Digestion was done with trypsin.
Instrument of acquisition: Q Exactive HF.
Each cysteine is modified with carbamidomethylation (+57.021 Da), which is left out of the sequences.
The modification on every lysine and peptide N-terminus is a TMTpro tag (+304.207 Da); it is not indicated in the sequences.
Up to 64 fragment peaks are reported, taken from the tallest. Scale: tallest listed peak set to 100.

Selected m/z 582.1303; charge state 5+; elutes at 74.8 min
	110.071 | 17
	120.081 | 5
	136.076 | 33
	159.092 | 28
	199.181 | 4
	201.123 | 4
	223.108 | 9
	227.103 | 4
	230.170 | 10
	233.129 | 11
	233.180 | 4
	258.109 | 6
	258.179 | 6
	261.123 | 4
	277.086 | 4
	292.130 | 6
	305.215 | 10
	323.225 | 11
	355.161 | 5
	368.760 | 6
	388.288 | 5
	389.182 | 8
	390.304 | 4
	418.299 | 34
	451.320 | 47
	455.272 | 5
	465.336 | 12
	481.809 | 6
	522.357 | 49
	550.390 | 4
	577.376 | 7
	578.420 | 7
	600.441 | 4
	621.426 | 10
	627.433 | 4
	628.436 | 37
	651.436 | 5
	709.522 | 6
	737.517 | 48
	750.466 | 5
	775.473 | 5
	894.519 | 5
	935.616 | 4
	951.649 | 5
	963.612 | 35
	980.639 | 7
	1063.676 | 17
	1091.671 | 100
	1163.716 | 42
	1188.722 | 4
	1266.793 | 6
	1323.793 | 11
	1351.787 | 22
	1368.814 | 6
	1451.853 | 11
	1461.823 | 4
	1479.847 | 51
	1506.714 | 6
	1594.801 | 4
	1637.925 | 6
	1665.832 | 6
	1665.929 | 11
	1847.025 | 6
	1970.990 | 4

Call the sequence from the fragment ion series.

The neutral mass is 2905.615 Da for the 5+ precursor at m/z 582.1303.

The y series is read from the C-terminus and starts from water plus a proton (19.018):
y1 451.320: +432.302 = K(+304.21)
y2 522.357: +71.037 = A
y3 621.426: +99.069 = V
y4 750.466: +129.040 = E
Remaining mass between the last y ion and MH+: 2156.16 = an unresolved gap

b series, reading in from the N-terminus, initial value a proton (1.007):
b1 737.517: +736.510 = K(+304.21) with the terminal +304.21
b3 963.612: +226.095 = possibly E + P (order not shown)
b4 1091.671: +128.059 = Q
b5 1188.722: +97.051 = P
b6 1351.787: +163.065 = Y
b7 1479.847: +128.060 = Q
b8 1665.929: +186.082 = W

From b 1665.929, y 750.466 and the neutral mass: 491.23 = an unresolved gap

From these steps alone: K(226.095 Da)QPYQW(491.23 Da)EVAK.

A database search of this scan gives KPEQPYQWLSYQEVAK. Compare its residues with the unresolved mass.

226.095: PE, 226.095 by calculation
491.23: LSYQ, 491.238 by calculation
Its calculated mass is 2905.616 Da, and the precursor gives 2905.615.

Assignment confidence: almost certain
Marked peaks: b4 at 1091.671, b7 at 1479.847, y2 at 522.357, b1 at 737.517, y1 at 451.320, b3 at 963.612, Y immonium at 136.076, W immonium at 159.092, b6 at 1351.787, a4 at 1063.676, b8 at 1665.929, a7 at 1451.853, a6 at 1323.793, int. PY-CO at 233.129, y3 at 621.426, cleaved tag at 305.215, int. QPY at 389.182, a8 at 1637.925, int. YQ at 292.130, a1 at 709.522, int. EQ at 258.109, y4 at 750.466, int. PEQ at 355.161, int. PE at 227.103, int. LS at 201.123, b5 at 1188.722, a3 at 935.616, int. PY at 261.123, b7-H2O at 1461.823